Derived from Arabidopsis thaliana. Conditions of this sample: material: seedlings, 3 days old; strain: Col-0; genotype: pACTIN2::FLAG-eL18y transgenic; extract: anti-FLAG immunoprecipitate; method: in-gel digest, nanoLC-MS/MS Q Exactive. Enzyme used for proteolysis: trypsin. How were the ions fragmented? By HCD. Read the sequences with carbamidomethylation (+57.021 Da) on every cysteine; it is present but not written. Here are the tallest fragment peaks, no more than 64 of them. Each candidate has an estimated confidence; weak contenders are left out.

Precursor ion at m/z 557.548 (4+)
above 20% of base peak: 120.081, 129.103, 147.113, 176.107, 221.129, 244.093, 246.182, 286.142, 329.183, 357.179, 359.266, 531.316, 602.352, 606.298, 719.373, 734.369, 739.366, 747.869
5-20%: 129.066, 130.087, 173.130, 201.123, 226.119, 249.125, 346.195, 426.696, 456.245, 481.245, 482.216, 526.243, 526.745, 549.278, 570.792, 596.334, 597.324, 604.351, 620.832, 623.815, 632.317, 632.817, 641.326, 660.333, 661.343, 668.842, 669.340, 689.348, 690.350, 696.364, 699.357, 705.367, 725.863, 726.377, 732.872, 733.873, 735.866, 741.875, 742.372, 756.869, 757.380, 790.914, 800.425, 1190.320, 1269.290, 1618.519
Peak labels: no assignments
Suggested sequence: no confident match
Measured neutral mass: 2226.163 Da